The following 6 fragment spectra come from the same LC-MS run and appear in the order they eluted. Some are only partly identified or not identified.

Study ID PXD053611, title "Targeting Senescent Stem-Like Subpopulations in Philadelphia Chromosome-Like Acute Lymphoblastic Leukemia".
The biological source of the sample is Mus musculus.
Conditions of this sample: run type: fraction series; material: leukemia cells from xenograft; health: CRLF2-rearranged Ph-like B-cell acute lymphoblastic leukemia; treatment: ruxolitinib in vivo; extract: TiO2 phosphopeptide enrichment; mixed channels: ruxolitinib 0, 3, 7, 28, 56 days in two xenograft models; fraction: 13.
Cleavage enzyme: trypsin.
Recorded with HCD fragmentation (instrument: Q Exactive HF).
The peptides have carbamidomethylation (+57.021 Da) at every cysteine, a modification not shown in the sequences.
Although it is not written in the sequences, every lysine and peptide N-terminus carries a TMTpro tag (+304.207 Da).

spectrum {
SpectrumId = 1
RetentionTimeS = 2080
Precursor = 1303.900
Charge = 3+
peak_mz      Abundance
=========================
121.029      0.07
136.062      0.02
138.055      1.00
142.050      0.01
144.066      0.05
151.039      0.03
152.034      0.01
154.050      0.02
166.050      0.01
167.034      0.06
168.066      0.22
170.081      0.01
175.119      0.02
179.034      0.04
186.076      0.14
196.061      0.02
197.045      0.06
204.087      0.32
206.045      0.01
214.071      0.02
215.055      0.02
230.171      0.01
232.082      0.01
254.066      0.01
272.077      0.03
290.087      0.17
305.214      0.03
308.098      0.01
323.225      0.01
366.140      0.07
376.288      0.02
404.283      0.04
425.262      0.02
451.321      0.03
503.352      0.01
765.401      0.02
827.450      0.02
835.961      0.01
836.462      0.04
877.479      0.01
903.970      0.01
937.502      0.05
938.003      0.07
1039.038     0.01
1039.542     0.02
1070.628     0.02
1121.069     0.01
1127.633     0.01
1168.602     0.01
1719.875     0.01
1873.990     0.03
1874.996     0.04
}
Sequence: VVN(HexNAc4Hex5NeuGc2)STTGPGEHLR as its M+2 isotope [90%]
Modifications: an N-glycan of composition HexNAc4Hex5NeuGc2 on N3; Explained intensity: 79%; Measured neutral mass: 3908.678 Da (M+2 peak)
Ion assignments:
138.055 oxonium HexNAc fragment
144.066 oxonium HexNAc fragment
168.066 oxonium HexNAc-2H2O
175.119 y1
186.076 oxonium HexNAc-H2O
204.087 oxonium HexNAc
290.087 oxonium NeuGc-H2O
305.214 whole tag
308.098 oxonium NeuGc
366.140 oxonium HexHexNAc
376.288 a1
404.283 b1
425.262 y3
503.352 b2
765.401 y7
835.961 Y0++
836.462 Y0++ 13C
937.502 Y1++
938.003 Y1++ 13C
1039.038 Y2++
1039.542 Y2++ 13C
1873.990 Y1
1874.996 Y1 13C

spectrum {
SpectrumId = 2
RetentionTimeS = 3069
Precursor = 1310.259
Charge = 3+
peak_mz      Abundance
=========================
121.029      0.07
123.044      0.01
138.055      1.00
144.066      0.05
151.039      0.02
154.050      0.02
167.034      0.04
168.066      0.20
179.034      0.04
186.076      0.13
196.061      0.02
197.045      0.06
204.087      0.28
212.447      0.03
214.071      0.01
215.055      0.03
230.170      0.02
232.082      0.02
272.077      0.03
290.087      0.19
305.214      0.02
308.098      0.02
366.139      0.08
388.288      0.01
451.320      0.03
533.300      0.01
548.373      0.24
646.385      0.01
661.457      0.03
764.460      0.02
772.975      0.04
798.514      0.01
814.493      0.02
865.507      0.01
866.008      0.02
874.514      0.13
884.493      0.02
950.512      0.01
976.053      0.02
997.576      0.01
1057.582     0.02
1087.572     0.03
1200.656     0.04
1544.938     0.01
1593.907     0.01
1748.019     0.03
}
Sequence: NNLTHLPK carrying about 2384 Da of N-glycan of unsettled composition [90%]
Measured neutral mass: 3927.755 Da
Ion assignments:
138.055 oxonium HexNAc fragment
144.066 oxonium HexNAc fragment
168.066 oxonium HexNAc-2H2O
186.076 oxonium HexNAc-H2O
204.087 oxonium HexNAc
305.214 whole tag
366.139 oxonium HexHexNAc
451.320 y1
533.300 b2
548.373 y2
646.385 b3
661.457 y3
772.975 Y0++
798.514 y4
874.514 Y1++
884.493 b5
976.053 Y2++
997.576 b6
1544.938 Y0
1748.019 Y1

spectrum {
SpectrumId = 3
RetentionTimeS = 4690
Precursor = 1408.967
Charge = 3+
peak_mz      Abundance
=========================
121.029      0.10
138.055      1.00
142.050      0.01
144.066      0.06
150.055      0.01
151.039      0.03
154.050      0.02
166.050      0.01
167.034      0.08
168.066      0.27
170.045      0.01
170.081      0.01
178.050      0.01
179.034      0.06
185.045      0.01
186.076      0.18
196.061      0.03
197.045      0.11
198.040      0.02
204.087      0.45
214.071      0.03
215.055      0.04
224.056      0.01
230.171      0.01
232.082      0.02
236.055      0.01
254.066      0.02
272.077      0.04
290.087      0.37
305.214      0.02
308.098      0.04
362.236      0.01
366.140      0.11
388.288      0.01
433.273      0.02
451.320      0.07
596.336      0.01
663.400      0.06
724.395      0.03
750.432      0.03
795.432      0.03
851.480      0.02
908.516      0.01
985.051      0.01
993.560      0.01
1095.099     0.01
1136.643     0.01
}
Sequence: GAYQALN(HexNAc4Hex5NeuGc2)LTSPDK as its M+2 isotope [90%]
Modifications: an N-glycan of composition HexNAc4Hex5NeuGc2 on N7; Explained intensity: 79%; Measured neutral mass: 4223.879 Da (M+2 peak)
Ion assignments:
138.055 oxonium HexNAc fragment
144.066 oxonium HexNAc fragment
168.066 oxonium HexNAc-2H2O
186.076 oxonium HexNAc-H2O
204.087 oxonium HexNAc
290.087 oxonium NeuGc-H2O
305.214 whole tag
308.098 oxonium NeuGc
362.236 b1
366.140 oxonium HexHexNAc
433.273 b2
451.320 y1
596.336 b3
663.400 y3
724.395 b4
750.432 y4
795.432 b5
851.480 y5
908.516 b6
993.560 Y0++
1095.099 Y1++

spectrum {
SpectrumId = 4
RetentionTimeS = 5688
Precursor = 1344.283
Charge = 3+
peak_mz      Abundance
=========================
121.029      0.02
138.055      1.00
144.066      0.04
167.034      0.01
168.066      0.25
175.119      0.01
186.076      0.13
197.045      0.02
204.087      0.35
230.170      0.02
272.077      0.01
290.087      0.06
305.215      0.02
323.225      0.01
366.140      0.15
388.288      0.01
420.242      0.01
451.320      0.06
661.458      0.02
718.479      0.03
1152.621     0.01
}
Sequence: none found
Measured neutral mass: 4029.827 Da

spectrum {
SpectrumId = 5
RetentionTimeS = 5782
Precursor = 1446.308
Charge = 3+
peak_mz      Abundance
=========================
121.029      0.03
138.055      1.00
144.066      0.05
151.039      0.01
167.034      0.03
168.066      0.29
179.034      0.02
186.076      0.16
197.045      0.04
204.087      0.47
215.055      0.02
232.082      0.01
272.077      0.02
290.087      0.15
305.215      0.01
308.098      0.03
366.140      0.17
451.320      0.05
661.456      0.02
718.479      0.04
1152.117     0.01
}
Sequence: unassigned
Measured neutral mass: 4335.902 Da

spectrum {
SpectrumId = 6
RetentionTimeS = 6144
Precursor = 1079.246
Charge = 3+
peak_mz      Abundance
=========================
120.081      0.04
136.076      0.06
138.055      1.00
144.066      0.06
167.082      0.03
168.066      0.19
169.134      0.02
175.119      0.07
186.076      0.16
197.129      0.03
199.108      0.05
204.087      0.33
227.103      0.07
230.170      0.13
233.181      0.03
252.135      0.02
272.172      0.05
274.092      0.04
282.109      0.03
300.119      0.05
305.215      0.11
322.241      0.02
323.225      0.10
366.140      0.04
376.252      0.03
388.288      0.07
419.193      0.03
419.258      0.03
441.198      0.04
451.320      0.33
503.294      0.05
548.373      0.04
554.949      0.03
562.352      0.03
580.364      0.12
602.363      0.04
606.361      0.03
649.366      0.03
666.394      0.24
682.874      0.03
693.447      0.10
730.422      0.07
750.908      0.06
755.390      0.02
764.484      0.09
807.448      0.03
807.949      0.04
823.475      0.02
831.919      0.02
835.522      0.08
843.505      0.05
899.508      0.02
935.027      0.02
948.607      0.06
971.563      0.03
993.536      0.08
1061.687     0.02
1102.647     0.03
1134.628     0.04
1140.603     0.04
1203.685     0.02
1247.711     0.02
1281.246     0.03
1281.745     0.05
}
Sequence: no peptide assigned
Measured neutral mass: 3234.716 Da